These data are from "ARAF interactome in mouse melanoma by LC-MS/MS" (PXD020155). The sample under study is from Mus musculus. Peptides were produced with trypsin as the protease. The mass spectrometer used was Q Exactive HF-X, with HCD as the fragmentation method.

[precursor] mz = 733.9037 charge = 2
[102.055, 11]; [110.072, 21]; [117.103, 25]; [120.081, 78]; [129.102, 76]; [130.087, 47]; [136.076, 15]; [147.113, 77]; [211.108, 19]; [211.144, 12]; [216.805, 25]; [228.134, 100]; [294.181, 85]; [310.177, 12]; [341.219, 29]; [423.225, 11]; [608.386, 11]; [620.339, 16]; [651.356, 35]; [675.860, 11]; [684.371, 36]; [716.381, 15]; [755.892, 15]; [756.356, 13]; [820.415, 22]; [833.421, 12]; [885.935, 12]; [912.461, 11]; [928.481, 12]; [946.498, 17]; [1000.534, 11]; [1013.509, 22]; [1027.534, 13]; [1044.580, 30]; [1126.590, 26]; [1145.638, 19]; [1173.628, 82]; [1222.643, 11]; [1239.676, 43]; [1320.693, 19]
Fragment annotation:
102.055 immonium E
120.081 immonium F
129.102 y1-H2O
130.087 y1-NH3
147.113 y1
211.108 b2-NH3
228.134 b2
294.181 y2
341.219 b3
423.225 y3
620.339 y10²⁺
675.860 y11-NH3²⁺
684.371 y11²⁺
756.356 y6
912.461 y7
1013.509 y8
1044.580 b9
1126.590 y9
1145.638 a10
1173.628 b10
1222.643 y10-NH3
1239.676 y10
1320.693 b11
First choice: VQLLTRGFEEFK
Match confidence: 0.99
Alternative assignments: n/a
PTMs: none
Elemental formula: C68H107N17O19
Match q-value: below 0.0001
Residues the ladder does not order: G7-E9